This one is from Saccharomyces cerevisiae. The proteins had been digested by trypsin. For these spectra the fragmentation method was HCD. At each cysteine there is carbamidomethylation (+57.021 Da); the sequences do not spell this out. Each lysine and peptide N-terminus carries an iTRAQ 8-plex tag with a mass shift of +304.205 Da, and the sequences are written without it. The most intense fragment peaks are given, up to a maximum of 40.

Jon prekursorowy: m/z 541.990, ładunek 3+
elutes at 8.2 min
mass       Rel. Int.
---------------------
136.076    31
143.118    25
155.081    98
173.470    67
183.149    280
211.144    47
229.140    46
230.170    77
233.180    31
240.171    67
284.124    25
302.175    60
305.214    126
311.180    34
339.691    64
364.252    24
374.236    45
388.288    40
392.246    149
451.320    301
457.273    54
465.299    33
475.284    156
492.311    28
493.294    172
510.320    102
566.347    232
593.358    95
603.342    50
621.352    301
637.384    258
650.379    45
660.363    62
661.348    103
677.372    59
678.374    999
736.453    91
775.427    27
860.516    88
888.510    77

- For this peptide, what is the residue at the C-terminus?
  Lysine, symbol K.

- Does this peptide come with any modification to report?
  No modifications to list.

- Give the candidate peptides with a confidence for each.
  {"STQGPIVADK": 0.99}

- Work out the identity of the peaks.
  451.320 y1 | 566.347 y2 | 637.384 y3 | 736.453 y4 | 392.246 b1 | 493.294 b2 | 621.352 b3 | 678.374 b4 | 775.427 b5 | 888.510 b6 | 475.284 b2-H2O | 603.342 b3-H2O | 660.363 b4-H2O | 661.348 b4-NH3 | 364.252 a1 | 465.299 a2 | 593.358 a3 | 650.379 a4 | 860.516 a6 | 155.081 internal GP | 183.149 internal PI-CO | 211.144 internal PI | 305.214 whole tag

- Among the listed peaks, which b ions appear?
  b1, b2, b3, b4, b5 and b6.